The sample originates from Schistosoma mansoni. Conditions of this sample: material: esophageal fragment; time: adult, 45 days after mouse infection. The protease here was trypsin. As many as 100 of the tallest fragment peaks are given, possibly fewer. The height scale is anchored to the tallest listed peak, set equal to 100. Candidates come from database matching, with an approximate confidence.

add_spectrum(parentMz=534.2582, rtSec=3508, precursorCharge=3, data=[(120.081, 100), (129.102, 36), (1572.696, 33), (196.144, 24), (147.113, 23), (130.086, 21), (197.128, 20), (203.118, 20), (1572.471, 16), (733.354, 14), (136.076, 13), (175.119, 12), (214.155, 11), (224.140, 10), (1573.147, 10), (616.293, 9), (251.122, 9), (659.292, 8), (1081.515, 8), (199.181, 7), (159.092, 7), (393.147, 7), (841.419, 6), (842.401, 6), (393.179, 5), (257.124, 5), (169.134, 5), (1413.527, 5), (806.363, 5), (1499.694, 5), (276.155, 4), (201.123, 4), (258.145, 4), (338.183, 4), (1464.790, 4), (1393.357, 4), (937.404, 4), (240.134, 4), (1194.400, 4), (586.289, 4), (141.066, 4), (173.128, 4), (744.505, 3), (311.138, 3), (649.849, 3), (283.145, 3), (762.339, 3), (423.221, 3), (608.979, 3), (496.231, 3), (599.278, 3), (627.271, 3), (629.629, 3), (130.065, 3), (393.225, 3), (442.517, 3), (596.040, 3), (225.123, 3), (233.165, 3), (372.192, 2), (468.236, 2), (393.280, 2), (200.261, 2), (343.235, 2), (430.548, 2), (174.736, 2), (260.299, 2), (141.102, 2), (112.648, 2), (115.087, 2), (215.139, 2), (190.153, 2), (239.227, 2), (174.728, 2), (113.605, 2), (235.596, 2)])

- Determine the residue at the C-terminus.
  K = lysine.

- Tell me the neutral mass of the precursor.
  Neutral mass: 1599.753 Da; formula: (m/z − 1.00728) × 3.

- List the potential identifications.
  1. QLFMGGPHFYFEK: 0.99

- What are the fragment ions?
  120.081 [imm F], 129.102 [y1-H2O], 130.086 [y1-NH3], 136.076 [imm Y], 147.113 [y1], 214.155 [a2], 224.140 [b2-H2O], 225.123 [b2-NH3], 258.145 [y2-H2O], 276.155 [y2], 372.192 [b3-NH3], 423.221 [y3], 586.289 [y4], 616.293 [b6-H2O], 733.354 [y5], 1081.515 [y9]

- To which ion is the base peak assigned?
  The ion imm F gives the peak at m/z 120.081; it corresponds to the immonium ion of phenylalanine.

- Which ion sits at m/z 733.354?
  m/z 733.354 represents y5, namely the last 5 residues (FYFEK), charge 1+.

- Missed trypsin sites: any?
  No missed sites.

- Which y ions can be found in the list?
  y1, y2, y3, y4, y5 and y9.